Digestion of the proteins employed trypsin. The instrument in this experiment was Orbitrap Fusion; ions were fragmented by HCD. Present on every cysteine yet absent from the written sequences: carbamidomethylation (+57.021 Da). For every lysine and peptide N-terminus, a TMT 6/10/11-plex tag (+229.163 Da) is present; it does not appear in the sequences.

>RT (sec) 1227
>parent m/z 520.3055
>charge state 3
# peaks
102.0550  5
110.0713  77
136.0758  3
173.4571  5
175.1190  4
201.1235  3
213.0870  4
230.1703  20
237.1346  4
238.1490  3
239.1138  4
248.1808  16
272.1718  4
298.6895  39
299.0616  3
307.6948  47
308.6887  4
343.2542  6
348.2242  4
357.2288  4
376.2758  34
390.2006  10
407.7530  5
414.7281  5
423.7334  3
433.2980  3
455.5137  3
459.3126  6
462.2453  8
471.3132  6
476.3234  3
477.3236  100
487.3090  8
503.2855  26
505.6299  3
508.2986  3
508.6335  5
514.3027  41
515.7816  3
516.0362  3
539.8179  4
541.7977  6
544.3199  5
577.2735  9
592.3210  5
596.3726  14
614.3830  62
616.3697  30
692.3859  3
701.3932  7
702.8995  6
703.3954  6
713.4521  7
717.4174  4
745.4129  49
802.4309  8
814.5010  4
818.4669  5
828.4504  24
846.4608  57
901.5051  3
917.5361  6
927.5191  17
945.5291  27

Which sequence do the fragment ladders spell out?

The precursor is at m/z 520.3055, its charge is 3+, and its neutral mass is 1557.895 Da.

Start at 19.018 (water plus a proton) and follow the y series from the C-terminus:
y1 376.2758: +357.2580 = K(+229.16)
y2 477.3236: +101.0478 = T
y3 614.3830: +137.0594 = H
y4 713.4521: +99.0691 = V
y5 814.5010: +101.0489 = T
Step from the last y ion to MH+: 744.40 = residues not identified by this step

Here is the b series, read from the N-terminus and starting from a proton (1.007):
b1 390.2006: +389.1933 = C(+57.02) with the terminal +229.16
b2 503.2855: +113.0849 = L/I
b3 616.3697: +113.0842 = L/I
b4 745.4129: +129.0432 = E
b5 846.4608: +101.0479 = T
b6 945.5291: +99.0683 = V
From the last b ion to the whole peptide (MH+ - H2O): 595.36 = residues not identified by this step

The spectrum matches CLLETVHTK, whose calculated mass is 1557.895 Da. Caveat: nothing in these steps tells L from I.

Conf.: 99%
What each peak is:
| m/z | ion |
|---|---|
| 102.0550 | E immonium |
| 110.0713 | H immonium |
| 201.1235 | internal TV |
| 230.1703 | intact tag |
| 237.1346 | internal VH |
| 239.1138 | internal HT |
| 298.6895 | y3-H2O^2 |
| 307.6948 | y3^2 |
| 348.2242 | y4-H2O^2 |
| 357.2288 | y4^2 |
| 376.2758 | y1 |
| 390.2006 | b1 |
| 407.7530 | y5^2 |
| 459.3126 | y2-H2O |
| 477.3236 | y2 |
| 503.2855 | b2 |
| 514.3027 | p-H2O^3 |
| 541.7977 | b7^2 |
| 592.3210 | b8^2 |
| 596.3726 | y3-H2O |
| 614.3830 | y3 |
| 616.3697 | b3 |
| 713.4521 | y4 |
| 717.4174 | a4 |
| 745.4129 | b4 |
| 814.5010 | y5 |
| 818.4669 | a5 |
| 828.4504 | b5-H2O |
| 846.4608 | b5 |
| 917.5361 | a6 |
| 927.5191 | b6-H2O |
| 945.5291 | b6 |